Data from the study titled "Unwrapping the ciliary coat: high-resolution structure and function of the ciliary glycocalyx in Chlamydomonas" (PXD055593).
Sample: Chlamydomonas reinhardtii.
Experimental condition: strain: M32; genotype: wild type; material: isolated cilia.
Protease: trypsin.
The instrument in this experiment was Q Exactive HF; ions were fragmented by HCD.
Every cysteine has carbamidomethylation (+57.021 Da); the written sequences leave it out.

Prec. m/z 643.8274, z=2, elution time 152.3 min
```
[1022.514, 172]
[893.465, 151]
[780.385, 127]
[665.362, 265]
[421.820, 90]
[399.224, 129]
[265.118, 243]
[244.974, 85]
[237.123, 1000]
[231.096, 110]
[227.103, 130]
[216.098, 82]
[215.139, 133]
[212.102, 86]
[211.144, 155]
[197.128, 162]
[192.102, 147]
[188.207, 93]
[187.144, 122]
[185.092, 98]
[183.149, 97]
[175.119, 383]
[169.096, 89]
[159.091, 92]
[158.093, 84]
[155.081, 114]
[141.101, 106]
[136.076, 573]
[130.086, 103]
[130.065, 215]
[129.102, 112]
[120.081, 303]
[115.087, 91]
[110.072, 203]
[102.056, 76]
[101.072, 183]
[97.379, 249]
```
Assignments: a2 237.123 | immonium Y 136.076 | y1 175.119 | immonium F 120.081 | y5 665.362 | b2 265.118 | y8 1022.514 | internal TL-H2O 197.128 | y7 893.465 | internal TL 215.139 | y6 780.385 | internal TL-CO 187.144 | internal ET 231.096 | y1-NH3 158.093 | immonium E 102.056
Candidate: TYELDFETLR, fairly confident, 90%
Precursor mass error: +16.5 ppm
Bonds covered: 5 of 9
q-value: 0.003
Species: Chlamydomonas reinhardtii
Observed mass: 1285.640 Da
Termini: one end was not made by the enzyme